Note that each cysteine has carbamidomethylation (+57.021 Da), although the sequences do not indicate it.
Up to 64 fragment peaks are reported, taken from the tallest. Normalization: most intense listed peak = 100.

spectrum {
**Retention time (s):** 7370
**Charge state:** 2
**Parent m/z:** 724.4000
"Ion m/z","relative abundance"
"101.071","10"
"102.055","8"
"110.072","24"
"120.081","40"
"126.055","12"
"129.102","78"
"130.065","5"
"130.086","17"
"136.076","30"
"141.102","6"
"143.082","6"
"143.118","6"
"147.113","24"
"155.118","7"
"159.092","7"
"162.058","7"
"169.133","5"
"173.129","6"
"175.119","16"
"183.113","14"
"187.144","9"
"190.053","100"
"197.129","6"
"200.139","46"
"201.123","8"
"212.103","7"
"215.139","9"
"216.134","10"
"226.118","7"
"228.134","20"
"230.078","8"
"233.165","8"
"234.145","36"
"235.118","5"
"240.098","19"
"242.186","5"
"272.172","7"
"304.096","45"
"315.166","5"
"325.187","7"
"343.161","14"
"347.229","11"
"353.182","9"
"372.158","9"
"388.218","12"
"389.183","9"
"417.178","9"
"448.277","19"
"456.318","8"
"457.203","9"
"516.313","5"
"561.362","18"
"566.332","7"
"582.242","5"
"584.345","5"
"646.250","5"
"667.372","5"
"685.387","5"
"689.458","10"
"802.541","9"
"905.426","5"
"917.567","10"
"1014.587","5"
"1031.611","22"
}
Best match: [Acetyl]-M[Oxidation]NINDLKLTLSK (prob. 90%)
Modified residues: acetylation on the N-terminus and oxidation on M1
Elemental formula: C62H110N16O21S
Mass error: +7.1 ppm
Share of listed intensity explained: 70%
Bonds covered: 11 of 11
Protein: UDP-N-acetylhexosamine pyrophosphorylase (UAP1, Q16222)
Position in protein: 1-12
Species: Homo sapiens
Residues whose order the peaks leave open: none
Fragment annotation: y1-H2O (129.10) | y1-NH3 (130.09) | y1 (147.11) | a1 (162.06) | internal LS-CO (173.13) | internal LS-H2O (183.11) | internal LT-CO (187.14) | b1 (190.05) | internal LT-H2O (197.13) | internal NI-CO (200.14) | internal LS (201.12) | internal LT (215.14) | y2-H2O (216.13) | internal NI (228.13) | internal ND (230.08) | y2 (234.15) | b2-CH4SO (240.10) | internal LK (242.19) | b2 (304.10) | internal IND (343.16) | y3 (347.23) | b3-CH4SO (353.18) | a3 (389.18) | b3 (417.18) | y4 (448.28) | internal LKLT (456.32) | internal NIND (457.20) | y9(2+) (516.31) | y5 (561.36) | b5 (646.25) | y6 (689.46) | y7 (802.54) | y8 (917.57) | y9-NH3 (1014.59) | y9 (1031.61)

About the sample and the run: The sample is from Homo sapiens. Conditions of this sample: material: primary fibroblasts; treatment: interleukin 1-beta; extract: cytoplasmic fraction; method: Q Exactive, data-dependent, label-free. Proteolysis was carried out with trypsin. MS/MS fragmentation: HCD.